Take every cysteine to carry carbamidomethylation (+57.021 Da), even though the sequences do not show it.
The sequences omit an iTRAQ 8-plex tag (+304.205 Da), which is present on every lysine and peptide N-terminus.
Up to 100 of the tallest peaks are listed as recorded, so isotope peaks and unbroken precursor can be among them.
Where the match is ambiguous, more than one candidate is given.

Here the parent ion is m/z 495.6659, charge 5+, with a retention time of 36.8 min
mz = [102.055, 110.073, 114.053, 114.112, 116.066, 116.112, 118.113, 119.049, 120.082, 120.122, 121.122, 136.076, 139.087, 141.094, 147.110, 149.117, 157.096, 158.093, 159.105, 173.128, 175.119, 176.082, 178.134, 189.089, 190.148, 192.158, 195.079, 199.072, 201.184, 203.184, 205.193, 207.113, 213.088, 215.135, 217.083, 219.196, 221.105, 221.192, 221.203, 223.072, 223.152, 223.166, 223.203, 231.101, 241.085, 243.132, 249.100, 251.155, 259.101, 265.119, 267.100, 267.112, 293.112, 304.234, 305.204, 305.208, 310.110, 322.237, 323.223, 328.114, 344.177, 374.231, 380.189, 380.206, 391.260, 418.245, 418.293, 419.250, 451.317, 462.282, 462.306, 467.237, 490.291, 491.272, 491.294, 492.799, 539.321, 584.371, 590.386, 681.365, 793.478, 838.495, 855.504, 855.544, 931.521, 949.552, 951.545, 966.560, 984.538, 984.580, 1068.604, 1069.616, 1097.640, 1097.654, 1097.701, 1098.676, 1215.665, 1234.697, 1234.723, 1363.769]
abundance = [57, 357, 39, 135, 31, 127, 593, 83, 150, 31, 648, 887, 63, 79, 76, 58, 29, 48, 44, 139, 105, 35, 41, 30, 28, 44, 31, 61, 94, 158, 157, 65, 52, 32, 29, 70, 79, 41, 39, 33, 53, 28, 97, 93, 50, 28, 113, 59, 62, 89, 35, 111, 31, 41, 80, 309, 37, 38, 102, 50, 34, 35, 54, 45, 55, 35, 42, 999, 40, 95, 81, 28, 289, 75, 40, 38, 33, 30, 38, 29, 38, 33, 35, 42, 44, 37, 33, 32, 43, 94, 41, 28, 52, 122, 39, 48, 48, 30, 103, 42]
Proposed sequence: NAYEESLEHLETFKR
Posterior probability: 99%
Modified residues: only the fixed ones
Formula: C96[13C]14H172N28[15N]2O34
Monoisotopic mass: 2473.3063 Da
Bond coverage: 8 of 14
Precursor neutral mass: 2473.293 Da
Stretches of unproven order: Y3-L7, T12-K14
Labelled peaks: 102.055: imm(E) | 110.073: imm(H) | 114.112: tag reporter | 116.112: tag reporter | 118.113: tag reporter | 120.122: tag reporter | 121.122: tag reporter | 136.076: imm(Y) | 158.093: y1-NH3 | 175.119: y1 | 189.089: internal ES-CO | 199.072: internal ES-H2O | 217.083: internal ES | 243.132: internal LE | 265.119: internal YE-CO | 293.112: internal YE | 391.260: a1 | 419.250: b1 | 462.306: a2 | 490.291: b2 | 491.294: b2 isotope | 492.799: y5^2 | 590.386: y2-NH3 | 838.495: y4-NH3 | 855.544: y4 | 966.560: y5-H2O | 984.580: y5 | 1097.654: y6 | 1234.723: y7 | 1363.769: y8

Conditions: Derived from Felis catus. The sample: time: 7 days post-infection. For digestion, trypsin was used. MS instrument: TripleTOF 5600.